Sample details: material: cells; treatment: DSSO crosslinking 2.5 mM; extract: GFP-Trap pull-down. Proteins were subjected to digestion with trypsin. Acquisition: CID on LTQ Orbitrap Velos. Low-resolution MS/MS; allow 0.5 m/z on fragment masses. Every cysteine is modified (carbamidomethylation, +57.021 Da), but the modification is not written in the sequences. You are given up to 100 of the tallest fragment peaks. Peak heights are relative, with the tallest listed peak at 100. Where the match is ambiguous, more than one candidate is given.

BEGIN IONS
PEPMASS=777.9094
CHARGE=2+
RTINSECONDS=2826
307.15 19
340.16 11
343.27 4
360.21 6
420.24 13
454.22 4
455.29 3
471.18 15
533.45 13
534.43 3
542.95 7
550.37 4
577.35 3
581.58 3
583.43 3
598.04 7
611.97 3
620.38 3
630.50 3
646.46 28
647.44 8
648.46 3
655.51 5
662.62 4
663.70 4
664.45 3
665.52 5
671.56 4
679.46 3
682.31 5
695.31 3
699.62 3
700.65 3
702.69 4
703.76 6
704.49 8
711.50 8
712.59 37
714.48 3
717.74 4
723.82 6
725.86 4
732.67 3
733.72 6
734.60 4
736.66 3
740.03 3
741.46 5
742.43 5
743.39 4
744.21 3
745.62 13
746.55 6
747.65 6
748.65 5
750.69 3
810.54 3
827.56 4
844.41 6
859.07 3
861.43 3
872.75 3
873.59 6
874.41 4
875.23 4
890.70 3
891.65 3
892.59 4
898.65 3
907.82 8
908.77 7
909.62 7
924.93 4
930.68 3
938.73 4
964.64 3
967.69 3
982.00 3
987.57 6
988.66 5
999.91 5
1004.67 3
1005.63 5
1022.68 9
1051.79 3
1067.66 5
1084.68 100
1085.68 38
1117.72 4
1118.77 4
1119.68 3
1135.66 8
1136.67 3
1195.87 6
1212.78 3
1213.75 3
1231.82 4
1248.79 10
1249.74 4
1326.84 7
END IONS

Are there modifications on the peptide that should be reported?
Negative.

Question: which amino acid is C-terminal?
K, that is, lysine.

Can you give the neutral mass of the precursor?
Neutral mass: 1553.804 Da; formula: (m/z − 1.00728) × 2.

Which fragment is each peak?
  307.15 y2 +CK
  420.24 y3 +I
  533.45 y4 +L
  646.46 y5 +L
  745.62 y6 +V
  873.59 y7 +Q
  987.57 y8 +N
  1084.68 y9 +P
  1212.78 y10 +Q
  1326.84 y11 +N
  712.59 y12²⁺ +P
  343.27 b3 +MPN
  471.18 b4 +Q
  682.31 b6 +PN
  810.54 b7 +Q
  1022.68 b9 +VL
  1135.66 b10 +L
  1248.79 b11 +I
  1067.66 y9-NH3
  454.22 b4-NH3
  550.37 b5-H2O
  1004.67 b9-H2O
  1005.63 b9-NH3
  1117.72 b10-H2O
  1231.82 b11-NH3
  534.43 y4 13C
  647.44 y5 13C
  746.55 y6 13C
  874.41 y7 13C
  1085.68 y9 13C
  1136.67 b10 13C
  1249.74 b11 13C

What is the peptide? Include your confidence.
MPNQPNQVLLICK - 99%

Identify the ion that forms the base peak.
The identity of the m/z 1084.68 peak is y9: the last 9 residues (PNQVLLICK), charge 1+.